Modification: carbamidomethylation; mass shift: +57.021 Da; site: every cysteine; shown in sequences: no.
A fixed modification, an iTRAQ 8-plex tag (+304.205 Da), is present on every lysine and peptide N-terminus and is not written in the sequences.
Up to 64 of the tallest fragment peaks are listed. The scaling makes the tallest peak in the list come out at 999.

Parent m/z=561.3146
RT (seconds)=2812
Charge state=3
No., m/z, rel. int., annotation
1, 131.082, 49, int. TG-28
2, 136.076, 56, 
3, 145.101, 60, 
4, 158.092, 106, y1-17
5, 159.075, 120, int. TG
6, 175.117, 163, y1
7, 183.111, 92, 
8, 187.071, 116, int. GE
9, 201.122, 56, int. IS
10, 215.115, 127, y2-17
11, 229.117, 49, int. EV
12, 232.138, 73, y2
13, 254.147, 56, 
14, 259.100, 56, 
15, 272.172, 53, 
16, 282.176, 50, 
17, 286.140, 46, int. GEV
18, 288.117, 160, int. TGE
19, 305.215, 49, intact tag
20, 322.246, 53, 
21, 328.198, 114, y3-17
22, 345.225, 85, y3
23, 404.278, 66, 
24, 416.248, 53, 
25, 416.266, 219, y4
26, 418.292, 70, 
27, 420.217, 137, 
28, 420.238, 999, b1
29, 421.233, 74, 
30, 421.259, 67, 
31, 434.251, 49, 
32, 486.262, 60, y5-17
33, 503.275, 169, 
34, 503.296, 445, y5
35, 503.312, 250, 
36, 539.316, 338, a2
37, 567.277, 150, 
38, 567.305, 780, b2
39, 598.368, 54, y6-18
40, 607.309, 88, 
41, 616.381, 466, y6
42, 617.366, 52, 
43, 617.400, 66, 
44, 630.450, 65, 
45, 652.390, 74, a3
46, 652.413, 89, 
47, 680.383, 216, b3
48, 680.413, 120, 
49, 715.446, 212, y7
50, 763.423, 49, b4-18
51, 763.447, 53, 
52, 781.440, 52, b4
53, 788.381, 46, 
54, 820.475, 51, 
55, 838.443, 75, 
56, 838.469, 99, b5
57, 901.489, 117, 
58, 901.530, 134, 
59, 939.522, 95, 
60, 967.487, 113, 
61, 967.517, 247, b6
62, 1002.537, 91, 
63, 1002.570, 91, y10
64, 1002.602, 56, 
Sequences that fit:
#1 DFITGEVISALGR (confidence 99%)
Mods: only the fixed ones
Precursor mass error: -7.9 ppm
Intensity explained: 67%
Cleavages seen: 12 of 12
Protein's organism: Felis catus
Neutral mass: 1680.922 Da
Residues whose order the peaks leave open: none

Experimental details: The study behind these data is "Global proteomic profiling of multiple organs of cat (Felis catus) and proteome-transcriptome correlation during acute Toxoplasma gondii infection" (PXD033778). The sample was sourced from Felis catus. Sample details: time: 7 days post-infection. Digestion protease: trypsin. Run on TripleTOF 5600.